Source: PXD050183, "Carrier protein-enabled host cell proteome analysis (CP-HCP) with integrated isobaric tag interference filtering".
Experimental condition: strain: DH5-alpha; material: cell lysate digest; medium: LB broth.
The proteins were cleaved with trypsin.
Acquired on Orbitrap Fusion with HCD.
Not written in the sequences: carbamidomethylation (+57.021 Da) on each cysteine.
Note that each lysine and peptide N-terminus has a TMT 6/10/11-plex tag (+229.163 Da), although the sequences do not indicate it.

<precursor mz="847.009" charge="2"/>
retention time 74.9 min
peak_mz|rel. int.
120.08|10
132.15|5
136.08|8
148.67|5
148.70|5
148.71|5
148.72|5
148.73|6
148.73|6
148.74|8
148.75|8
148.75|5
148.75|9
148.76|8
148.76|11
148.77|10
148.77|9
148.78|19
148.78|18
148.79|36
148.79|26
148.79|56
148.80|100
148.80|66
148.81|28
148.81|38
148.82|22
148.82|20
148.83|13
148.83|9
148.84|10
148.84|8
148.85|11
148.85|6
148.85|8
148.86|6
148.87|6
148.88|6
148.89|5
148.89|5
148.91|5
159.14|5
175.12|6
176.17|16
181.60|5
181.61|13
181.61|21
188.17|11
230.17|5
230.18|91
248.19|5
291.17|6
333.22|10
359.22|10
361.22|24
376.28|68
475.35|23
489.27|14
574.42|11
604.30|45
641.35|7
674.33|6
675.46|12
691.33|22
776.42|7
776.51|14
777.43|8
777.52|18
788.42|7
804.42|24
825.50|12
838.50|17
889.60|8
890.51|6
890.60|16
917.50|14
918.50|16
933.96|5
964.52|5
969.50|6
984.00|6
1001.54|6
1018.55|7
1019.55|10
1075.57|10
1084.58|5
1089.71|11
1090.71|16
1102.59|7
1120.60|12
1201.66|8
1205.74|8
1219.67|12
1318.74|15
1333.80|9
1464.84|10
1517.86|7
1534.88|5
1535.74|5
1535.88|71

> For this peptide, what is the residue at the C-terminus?
K = lysine.

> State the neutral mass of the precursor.
The expression (m/z − 1.00728) × 2 evaluates to 1692.003 Da.

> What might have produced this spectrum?
  MQDSILTTVVK | firm

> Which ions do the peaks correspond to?
y1 (376.28); y2 (475.35); y3 (574.42); y4 (675.46); y5 (776.51); y6 (889.60); y8 (1089.71); b1 (361.22); b2 (489.27); b3 (604.30); b4 (691.33); b5 (804.42); b6 (917.50); b7 (1018.55); b7-NH3 (1001.54); b8-NH3 (1102.59); b9-NH3 (1201.66); a1 (333.22); a5 (776.42); parent-NH3^2 (838.50); b6 M+1 (918.50)

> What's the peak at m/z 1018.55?
The peak at m/z 1018.55 is assigned to b7, which represents the first 7 residues (MQDSILT), charge 1+.

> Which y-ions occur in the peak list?
y1, y2, y3, y4, y5, y6 and y8.

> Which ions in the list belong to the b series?
b1, b2, b3, b4, b5, b6 and b7.